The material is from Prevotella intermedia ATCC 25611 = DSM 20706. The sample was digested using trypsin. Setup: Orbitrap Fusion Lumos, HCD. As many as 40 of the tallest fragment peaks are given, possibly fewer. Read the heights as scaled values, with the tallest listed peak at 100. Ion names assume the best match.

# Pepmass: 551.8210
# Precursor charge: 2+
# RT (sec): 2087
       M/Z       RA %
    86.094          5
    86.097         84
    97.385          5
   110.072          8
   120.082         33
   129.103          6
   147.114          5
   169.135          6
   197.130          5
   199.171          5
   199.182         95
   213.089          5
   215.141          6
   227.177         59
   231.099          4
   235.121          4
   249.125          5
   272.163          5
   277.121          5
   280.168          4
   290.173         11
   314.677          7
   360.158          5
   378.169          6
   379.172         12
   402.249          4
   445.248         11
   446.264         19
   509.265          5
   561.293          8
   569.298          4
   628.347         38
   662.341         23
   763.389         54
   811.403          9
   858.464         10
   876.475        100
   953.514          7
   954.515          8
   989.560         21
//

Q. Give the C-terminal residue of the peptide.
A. K (lysine).

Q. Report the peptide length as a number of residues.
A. 10 residues.

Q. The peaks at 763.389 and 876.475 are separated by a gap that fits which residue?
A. Observed difference: 113.086. Matching residue: leucine or isoleucine (L/I). Residue mass: 113.084.

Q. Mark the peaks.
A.
- 147.114: y1
- 446.264: y4
- 561.293: y5
- 662.341: y6
- 763.389: y7
- 876.475: y8
- 989.560: y9
- 227.177: b2
- 129.103: y1-H2O
- 858.464: y8-H2O
- 199.182: a2
- 197.130: internal-LT-H2O
- 215.141: internal-LT
- 86.097: immonium L/I

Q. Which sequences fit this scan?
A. ILLTTDGIEK
Match probability: 99%

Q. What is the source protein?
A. WG repeat-containing protein (CUC04_02315, A0A2G9IFI9), residues 212 to 221.

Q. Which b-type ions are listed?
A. b2.

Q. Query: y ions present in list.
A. y1, y4, y5, y6, y7, y8 and y9.

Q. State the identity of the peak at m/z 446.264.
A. The peak at m/z 446.264 is y4: the last 4 residues (GIEK), charge 1+.